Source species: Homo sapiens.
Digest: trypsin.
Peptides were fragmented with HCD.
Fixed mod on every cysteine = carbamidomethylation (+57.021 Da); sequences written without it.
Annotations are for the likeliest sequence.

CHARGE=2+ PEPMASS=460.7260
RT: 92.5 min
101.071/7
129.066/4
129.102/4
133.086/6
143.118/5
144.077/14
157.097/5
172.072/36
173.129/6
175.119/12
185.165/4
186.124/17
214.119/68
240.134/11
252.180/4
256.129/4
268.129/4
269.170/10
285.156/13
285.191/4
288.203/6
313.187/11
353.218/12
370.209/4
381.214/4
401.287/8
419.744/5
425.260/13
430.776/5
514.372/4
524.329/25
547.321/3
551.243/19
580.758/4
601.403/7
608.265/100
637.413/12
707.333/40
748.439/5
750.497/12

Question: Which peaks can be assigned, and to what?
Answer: 175.12 y1; 551.24 y5; 608.27 y6; 707.33 y7; 214.12 b2; 313.19 b3; 370.21 b4; 186.12 a2; 285.19 a3; 129.10 internal-VG-28; 157.10 internal-VG; 172.07 internal-GGG

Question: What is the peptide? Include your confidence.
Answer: (+43.01)-GIVGGGMMR (almost certain)

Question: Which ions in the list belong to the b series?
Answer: b2, b3 and b4.